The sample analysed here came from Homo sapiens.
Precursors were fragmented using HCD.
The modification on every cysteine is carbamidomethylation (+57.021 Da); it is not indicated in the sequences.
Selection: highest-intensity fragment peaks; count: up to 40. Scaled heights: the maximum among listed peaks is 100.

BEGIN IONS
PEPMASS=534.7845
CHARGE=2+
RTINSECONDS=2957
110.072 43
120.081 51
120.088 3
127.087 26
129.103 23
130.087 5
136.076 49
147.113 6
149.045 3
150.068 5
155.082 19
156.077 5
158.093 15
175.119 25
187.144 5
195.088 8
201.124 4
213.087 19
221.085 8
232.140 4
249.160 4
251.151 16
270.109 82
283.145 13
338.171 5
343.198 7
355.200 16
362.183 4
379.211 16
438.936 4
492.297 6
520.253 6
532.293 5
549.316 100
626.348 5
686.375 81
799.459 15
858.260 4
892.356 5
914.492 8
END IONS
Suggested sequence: GPN(+0.98)LHGLFGR [0.99]
Intensity explained: 75% | Backbone bonds with an ion: 8 of 9 | Protein match: Cytochrome c (CYCS, P99999) | Taxon: Homo sapiens | Precursor neutral mass: 1067.554 Da
Ion assignments: imm. H (110.072), imm. F (120.081), a(2) (127.087), b(2) (155.082), y(1)-NH3 (158.093), y(1) (175.119), internal HG (195.088), internal PN(+0.98) (213.087), y(2) (232.140), internal LH (251.151), b(3) (270.109), y(3)-NH3 (362.183), y(3) (379.211), y(4) (492.297), b(5) (520.253), y(5)-NH3 (532.293), y(5) (549.316), y(6) (686.375), y(7) (799.459), y(8) (914.492)